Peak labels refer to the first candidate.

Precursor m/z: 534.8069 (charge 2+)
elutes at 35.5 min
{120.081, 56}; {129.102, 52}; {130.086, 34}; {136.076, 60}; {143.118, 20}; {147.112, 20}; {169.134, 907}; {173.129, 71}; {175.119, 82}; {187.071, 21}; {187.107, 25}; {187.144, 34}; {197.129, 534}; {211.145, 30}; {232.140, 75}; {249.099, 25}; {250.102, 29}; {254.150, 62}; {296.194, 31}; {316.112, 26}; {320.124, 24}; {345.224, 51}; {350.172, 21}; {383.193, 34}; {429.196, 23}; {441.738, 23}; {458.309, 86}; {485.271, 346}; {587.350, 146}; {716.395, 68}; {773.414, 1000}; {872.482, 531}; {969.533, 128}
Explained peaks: 175.119 = y1 +R | 232.140 = y2 +G | 345.224 = y3 +L | 458.309 = y4 +L | 587.350 = y5 +E | 716.395 = y6 +E | 773.414 = y7 +G | 872.482 = y8 +V | 969.533 = y9 +P | 485.271 = y9(2+) | 197.129 = b2 +VP | 296.194 = b3 +V | 169.134 = a2 | 187.071 = int GE | 254.150 = int PVG | 316.112 = int GEE | 383.193 = int PVGE | 429.196 = int GEEL
Top hit: VPVGEELLGR
Probability correct: 0.99
Precursor error: +1.6 ppm | Matched intensity: 89% | Cleavages seen: 9 of 9 | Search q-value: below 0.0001 | Protein: ATP synthase F(1) complex subunit alpha, mitochondrial (Atp5f1a, Q03265) | Position in protein: 140-149 | Organism: Mus musculus | Precursor neutral mass: 1067.599 Da | Peptide ends: one end was not made by the enzyme

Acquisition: Sample species: Mus musculus. Conditions of this sample: material: kidney mitochondrial membranes; genotype: wild type; health: healthy; time: age 4-5 weeks. The peptides come from proteins digested with trypsin. Recorded with HCD fragmentation (instrument: Q Exactive HF).